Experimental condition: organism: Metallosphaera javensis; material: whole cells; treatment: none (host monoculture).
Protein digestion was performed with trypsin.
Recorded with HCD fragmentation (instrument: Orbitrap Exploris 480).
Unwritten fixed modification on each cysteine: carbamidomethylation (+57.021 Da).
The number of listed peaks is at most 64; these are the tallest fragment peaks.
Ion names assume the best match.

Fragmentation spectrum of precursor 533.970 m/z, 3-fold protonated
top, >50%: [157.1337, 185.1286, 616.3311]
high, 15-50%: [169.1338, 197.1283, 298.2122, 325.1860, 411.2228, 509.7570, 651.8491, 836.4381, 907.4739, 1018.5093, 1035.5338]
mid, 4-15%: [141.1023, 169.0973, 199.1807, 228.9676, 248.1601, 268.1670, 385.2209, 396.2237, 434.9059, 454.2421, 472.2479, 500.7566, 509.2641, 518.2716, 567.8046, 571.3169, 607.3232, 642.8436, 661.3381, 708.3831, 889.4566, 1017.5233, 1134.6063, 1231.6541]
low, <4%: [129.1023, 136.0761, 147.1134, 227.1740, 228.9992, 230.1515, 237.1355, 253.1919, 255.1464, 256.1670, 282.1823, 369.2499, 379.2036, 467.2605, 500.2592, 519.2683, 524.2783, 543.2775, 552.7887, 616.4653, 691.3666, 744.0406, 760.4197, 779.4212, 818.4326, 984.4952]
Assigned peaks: 147.1134 y1 +K, 248.1601 y2 +T, 385.2209 y3 +H, 472.2479 y4 +S, 571.3169 y5 +V, 708.3831 y6 +H, 779.4212 y7 +A, 836.4381 y8 +G, 907.4739 y9 +A, 454.2421 y9^2+, 1035.5338 y10 +Q, 518.2716 y10^2+, 1134.6063 y11 +V, 567.8046 y11^2+, 1231.6541 y12 +P, 616.3311 y12^2+, 651.8491 y13^2+ +A, 185.1286 b2 +AL, 298.2122 b3 +I, 369.2499 b4 +A, 129.1023 y1-18, 230.1515 y2-18, 818.4326 y8-18, 889.4566 y9-18, 1017.5233 y10-18, 1018.5093 y10-17, 509.2641 y10-18^2+, 509.7570 y10-17^2+, 607.3232 y12-18^2+, 642.8436 y13-18^2+, 157.1337 a2, 141.1023 int(AP-28), 169.0973 int(AP), 169.1338 int(PV-28), 197.1283 int(PV), 199.1807 int(LI-28), 227.1740 int(LI), 237.1355 int(HV), 268.1670 int(APV), 282.1823 int(IAP), 325.1860 int(PVQ), 396.2237 int(APVQ)
Candidates:
1. ALIAPVQAGAHVSHTK (prob. 99%)
Modifications: none; Formula: C71H118N22O20; Intensity explained: 89%; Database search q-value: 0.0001